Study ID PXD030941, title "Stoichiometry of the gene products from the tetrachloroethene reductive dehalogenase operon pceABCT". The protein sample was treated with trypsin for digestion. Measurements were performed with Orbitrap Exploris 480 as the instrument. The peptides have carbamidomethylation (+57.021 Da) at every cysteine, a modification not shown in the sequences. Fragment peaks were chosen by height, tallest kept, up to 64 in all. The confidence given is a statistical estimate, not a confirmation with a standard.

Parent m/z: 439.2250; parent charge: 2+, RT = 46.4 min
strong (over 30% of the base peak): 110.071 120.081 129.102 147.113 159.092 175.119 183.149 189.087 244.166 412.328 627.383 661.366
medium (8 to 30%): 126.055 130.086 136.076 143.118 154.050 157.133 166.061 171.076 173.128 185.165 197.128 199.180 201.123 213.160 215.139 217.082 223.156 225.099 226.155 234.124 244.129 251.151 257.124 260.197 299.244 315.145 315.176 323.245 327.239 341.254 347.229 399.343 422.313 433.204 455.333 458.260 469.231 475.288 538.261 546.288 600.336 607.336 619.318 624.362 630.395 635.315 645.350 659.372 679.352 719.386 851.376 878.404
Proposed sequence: SEWQSLK
How sure: 98%
Other candidates: none
Modified residues: none | Mass error: +1.5 ppm | Cleavages seen: 5 of 6 | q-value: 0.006 | Measured neutral mass: 876.435 Da
Peak annotations:
- 129.102: y1-18
- 130.086: y1-17
- 147.113: y1
- 159.092: imm(W)
- 189.087: a2
- 217.082: b2
- 260.197: y2
- 347.229: y3
- 458.260: y4-17
- 475.288: y4
- 661.366: y5